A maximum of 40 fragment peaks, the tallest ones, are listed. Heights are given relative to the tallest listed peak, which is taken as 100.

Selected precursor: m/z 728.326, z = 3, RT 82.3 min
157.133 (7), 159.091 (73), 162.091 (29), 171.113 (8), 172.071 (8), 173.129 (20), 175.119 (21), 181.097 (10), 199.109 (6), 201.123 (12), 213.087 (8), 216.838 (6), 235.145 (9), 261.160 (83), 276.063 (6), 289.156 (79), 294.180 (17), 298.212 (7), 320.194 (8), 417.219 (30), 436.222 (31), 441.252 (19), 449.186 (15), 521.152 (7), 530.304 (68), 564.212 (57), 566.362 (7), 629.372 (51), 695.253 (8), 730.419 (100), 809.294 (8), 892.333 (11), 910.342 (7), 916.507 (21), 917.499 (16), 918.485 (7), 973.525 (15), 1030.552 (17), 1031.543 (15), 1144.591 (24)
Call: [Delta:H(2)C(2)]-VYC[Carbamidomethyl]DMNTENGGWTVIQNR [0.90]
Modifications: an acetaldehyde adduct on the N-terminus and carbamidomethylation on C3; Bonds covered: 15 of 17; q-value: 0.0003; From protein: Fibrinogen beta chain (FGB, P02675); Organism: Homo sapiens; Measured neutral mass: 2181.956 Da; Order taken from the database: V1-Y2, Q16-N17
Fragment annotation: y1 at 175.119; y3 at 417.219; y4 at 530.304; y5 at 629.372; y6 at 730.419; y7 at 916.507; y8 at 973.525; y9 at 1030.552; y10 at 1144.591; b2 at 289.156; b3 at 449.186; b4 at 564.212; b5 at 695.253; b6 at 809.294; b7 at 910.342; b7-H2O at 892.333; a2 at 261.160; internal NG at 172.071; internal TV-CO at 173.129; internal TV at 201.123; internal C[Carbamidomethyl]D at 276.063; internal C[Carbamidomethyl]DMN at 521.152; W immonium at 159.091

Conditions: The sample under study is from Homo sapiens. Recorded for this sample: material: wound fluid; clinical group: fingertip amputation wound; treatment: silicone finger cap. The proteins were cleaved with trypsin. For these measurements the instrument was Q Exactive HF.